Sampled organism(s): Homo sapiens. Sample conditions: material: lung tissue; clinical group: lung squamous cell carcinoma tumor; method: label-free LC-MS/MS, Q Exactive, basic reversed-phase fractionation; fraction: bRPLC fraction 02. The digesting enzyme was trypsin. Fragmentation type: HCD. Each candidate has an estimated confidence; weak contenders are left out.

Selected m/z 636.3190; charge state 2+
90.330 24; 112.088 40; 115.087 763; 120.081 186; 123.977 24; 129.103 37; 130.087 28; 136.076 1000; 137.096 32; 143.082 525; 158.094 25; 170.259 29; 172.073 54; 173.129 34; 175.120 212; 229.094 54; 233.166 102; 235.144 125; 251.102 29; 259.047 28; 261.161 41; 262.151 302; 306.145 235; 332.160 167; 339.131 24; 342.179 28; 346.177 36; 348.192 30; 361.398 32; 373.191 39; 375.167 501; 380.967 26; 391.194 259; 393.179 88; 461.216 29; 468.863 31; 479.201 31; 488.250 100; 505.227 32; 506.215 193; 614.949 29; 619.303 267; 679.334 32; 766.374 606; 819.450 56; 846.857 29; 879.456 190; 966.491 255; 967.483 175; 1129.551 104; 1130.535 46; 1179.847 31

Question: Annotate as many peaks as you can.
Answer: imm(R-NH3) (112.09), a(1)+ (115.09), imm(F) (120.08), imm(Y) (136.08), b(1)+ (143.08), y(1)-NH3+ (158.09), y(1)+ (175.12), LF-CO internal (233.17), YS internal (251.10), LF internal (261.16), y(2)+ (262.15), b(2)+ (306.15), SLF internal (348.19), b(3)-H2O+ (375.17), y(3)+ (391.19), b(3)+ (393.18), b(4)-H2O+ (488.25), FLDE internal (505.23), y(5)+ (619.30), y(6)+ (766.37), y(7)+ (879.46), y(8)+ (966.49), y(9)+ (1129.55)

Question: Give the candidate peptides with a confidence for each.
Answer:
- [Carbamyl]-VYSLFLDESR 99%

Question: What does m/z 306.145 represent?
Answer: That peak, m/z 306.145, is b(2)+: the first 2 residues (VY), charge 1+.